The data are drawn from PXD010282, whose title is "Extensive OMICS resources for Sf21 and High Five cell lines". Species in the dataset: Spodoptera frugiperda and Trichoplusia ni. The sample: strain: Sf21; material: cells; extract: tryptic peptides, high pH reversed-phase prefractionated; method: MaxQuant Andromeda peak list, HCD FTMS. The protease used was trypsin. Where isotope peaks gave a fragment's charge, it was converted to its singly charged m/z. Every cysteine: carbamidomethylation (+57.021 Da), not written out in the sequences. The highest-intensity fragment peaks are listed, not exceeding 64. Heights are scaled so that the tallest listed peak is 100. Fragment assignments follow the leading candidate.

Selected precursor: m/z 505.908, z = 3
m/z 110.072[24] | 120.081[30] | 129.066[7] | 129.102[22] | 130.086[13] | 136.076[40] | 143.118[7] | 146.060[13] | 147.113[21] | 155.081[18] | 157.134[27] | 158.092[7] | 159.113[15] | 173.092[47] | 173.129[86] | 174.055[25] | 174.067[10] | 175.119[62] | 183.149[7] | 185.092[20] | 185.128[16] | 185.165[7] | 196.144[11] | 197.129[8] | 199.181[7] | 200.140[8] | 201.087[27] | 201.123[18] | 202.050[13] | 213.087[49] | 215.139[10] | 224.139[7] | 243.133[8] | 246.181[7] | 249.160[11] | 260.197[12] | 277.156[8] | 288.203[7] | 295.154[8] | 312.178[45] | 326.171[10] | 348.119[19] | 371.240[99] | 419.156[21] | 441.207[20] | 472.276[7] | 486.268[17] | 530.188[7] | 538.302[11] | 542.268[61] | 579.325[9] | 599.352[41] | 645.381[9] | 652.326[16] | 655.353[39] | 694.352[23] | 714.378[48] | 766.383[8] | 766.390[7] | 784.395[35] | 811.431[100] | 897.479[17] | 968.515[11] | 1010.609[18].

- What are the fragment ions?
  175.119 → y1
312.178 → y2
542.268 → y4
655.353 → y5
784.395 → y6
897.479 → y7
968.515 → y8
201.087 → b2
419.156 → b3
158.092 → y1-NH3
295.154 → y2-NH3
766.383 → y6-H2O
530.188 → b4-H2O
173.092 → a2
110.072 → immonium H

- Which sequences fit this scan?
  AEW(diox)EALEITEHR (0.90)

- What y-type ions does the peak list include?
  y1, y2, y4, y5, y6, y7 and y8.

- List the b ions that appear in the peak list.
  b2 and b3.

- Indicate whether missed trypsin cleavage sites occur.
  The peptide contains none.

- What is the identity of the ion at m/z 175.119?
  The annotation at m/z 175.119 is y1, which stands for the last residue (R), charge 1+.